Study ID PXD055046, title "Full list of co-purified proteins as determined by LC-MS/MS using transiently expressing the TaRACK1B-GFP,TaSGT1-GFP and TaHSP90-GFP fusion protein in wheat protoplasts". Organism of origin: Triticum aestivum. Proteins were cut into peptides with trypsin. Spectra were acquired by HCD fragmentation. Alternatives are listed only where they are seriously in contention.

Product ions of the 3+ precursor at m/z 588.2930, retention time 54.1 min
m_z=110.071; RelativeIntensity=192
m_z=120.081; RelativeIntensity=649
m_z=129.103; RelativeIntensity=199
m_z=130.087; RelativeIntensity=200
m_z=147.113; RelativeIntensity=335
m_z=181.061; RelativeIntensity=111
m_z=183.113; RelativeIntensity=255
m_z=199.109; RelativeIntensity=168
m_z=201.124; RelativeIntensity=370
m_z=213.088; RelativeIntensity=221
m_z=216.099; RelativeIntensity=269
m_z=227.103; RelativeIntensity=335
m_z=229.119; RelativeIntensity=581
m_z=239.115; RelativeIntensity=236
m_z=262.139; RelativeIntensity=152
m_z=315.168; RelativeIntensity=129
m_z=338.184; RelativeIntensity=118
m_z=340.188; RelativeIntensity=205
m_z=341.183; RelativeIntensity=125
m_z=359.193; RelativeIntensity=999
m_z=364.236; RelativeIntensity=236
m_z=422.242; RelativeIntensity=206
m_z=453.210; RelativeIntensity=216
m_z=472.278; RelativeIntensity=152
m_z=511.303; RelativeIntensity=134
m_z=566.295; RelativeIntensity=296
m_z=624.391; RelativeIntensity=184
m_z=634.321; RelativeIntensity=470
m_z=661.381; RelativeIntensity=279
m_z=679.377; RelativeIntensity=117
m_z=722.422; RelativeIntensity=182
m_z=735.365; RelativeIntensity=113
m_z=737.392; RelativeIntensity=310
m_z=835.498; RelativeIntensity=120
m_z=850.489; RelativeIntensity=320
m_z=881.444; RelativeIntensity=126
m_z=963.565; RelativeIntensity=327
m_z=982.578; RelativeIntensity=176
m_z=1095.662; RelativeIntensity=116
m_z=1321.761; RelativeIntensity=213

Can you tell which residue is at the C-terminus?
Lysine (K).

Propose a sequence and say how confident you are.
THVDILSDFTPDFGAK, 99%

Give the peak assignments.
147.113 y1, 422.242 y4, 634.321 y6, 735.365 y7, 239.115 b2, 338.184 b3, 453.210 b4, 566.295 b5, 679.377 b6, 340.188 b6^2, 881.444 b8, 129.103 y1-H2O, 130.087 y1-NH3, 201.124 y2-NH3, 110.071 immonium H, 120.081 immonium F

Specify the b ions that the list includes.
b2, b3, b4, b5, b6 and b8.